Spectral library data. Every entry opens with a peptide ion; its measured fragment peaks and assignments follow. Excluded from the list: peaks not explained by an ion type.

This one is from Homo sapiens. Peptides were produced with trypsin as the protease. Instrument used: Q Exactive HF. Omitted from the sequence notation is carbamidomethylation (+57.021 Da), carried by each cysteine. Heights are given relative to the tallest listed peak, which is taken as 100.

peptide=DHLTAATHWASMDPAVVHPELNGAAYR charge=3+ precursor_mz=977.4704
159.092;2 [immonium W]
169.096;3 [int(PA)]
175.119;14 [y1]
209.138;3 [int(VH-CO)]
225.097;3 [a2]
235.117;3 [int(HP)]
237.133;4 [int(VH)]
253.093;37 [b2]
268.165;7 [int(PAV)]
324.147;2 [int(HW)]
338.178;3 [y2]
366.176;16 [b3]
449.214;2 [b4-H2O]
467.226;10 [b4]
504.291;3 [int(PAVVH)]
520.250;8 [b5-H2O]
538.261;3 [b5]
564.282;4 [y10²⁺]
609.292;8 [b6]
651.324;3 [y6]
692.336;5 [b7-H2O]
747.395;8 [y14²⁺]
764.393;8 [y7]
803.356;4 [b15²⁺]
847.411;3 [b8]
893.450;9 [y8]
973.490;3 [y9-NH3]
990.498;100 [y9]
1104.522;5 [b10]
1127.563;28 [y10]
1226.621;18 [y11]
1437.620;20 [b13]
1493.786;17 [y14]
1704.779;3 [b16]
1803.833;8 [b17]
Match confidence: 99%